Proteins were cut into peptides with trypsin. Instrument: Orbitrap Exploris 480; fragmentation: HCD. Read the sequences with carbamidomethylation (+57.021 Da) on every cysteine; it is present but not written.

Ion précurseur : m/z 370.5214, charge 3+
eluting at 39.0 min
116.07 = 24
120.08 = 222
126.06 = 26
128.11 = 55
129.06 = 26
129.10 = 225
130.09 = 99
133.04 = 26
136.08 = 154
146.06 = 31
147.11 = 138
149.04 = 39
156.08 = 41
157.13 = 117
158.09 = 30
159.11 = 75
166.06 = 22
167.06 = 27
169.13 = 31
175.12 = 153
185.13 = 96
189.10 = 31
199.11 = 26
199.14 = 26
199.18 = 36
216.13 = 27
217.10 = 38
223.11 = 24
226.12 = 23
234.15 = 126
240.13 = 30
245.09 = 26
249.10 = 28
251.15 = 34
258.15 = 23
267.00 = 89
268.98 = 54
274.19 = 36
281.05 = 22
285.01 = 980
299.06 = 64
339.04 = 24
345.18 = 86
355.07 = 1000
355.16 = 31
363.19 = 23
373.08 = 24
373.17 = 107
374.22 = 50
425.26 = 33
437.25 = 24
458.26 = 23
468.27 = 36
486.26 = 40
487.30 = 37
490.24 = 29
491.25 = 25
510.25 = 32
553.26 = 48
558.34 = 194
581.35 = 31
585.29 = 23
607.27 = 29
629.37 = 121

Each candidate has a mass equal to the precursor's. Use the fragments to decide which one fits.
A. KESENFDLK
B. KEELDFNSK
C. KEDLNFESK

The answer is C, KEDLNFESK. Ion matches (b and y): 3 for A, 3 for B and 7 for C.

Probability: 0.99
Interpreted peaks: 120.08 [imm(F)], 129.10 [y1-H2O+], 130.09 [y1-NH3+], 147.11 [y1+], 216.13 [y2-H2O+], 234.15 [y2+], 240.13 [b2-H2O+], 258.15 [b2+], 345.18 [a3+], 355.16 [b3-H2O+], 363.19 [y3+], 373.17 [b3+], 458.26 [a4+], 486.26 [b4+], 510.25 [y4+], 607.27 [y5-NH3+]